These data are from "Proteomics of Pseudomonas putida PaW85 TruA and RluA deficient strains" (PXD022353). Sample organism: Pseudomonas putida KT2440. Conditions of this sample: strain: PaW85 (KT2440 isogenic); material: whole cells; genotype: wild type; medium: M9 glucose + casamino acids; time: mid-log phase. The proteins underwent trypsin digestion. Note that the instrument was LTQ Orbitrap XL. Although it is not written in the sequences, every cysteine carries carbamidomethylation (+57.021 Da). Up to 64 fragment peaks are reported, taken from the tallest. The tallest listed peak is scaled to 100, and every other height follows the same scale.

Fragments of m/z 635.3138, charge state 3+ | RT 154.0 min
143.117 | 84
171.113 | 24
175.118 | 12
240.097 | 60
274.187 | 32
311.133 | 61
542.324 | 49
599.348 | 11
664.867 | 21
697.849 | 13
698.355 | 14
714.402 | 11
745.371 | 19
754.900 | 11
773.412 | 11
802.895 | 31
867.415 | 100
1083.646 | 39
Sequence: AVEDFFREHGLEAEVR
Confidence: 0.90
Other candidates: n/a
Intensity explained: 52%; From protein: Thiopurine S-methyltransferase (tpm, Q88LQ9); Location: 71-86; Protein's organism: Pseudomonas putida; Order not shown by the fragments: A1-V2, F5-H9, G10-E14
Matched peaks: 175.118 (y1 +R); 274.187 (y2 +V); 773.412 (y7); 745.371 (y12²⁺); 802.895 (y13²⁺ +D); 867.415 (y14²⁺ +E); 171.113 (b2 +AV); 143.117 (a2)